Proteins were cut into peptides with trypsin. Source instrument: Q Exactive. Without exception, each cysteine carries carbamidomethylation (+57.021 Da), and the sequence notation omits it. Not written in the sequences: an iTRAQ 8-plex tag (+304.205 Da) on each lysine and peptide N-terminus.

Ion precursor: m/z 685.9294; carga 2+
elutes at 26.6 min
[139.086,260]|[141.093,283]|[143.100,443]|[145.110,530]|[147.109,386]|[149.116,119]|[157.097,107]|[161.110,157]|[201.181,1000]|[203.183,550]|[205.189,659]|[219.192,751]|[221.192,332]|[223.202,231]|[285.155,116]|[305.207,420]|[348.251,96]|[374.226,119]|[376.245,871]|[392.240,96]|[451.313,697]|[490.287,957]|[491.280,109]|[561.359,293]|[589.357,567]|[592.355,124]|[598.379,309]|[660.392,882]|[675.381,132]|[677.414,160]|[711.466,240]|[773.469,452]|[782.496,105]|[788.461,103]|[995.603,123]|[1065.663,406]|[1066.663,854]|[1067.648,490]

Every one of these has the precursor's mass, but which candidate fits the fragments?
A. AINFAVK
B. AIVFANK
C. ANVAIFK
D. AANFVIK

ANVAIFK, listed as C.

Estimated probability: 90%
Fragment annotation: int. NVA = 285.16, cleaved tag = 305.21, a1 = 348.25, b1 = 376.25, y1 = 451.31, b2 = 490.29, a3 = 561.36, b3 = 589.36, y2 = 598.38, b4 = 660.39, prec-NH3++ = 677.41, y3 = 711.47, b5 = 773.47, y4 = 782.50, y6 = 995.60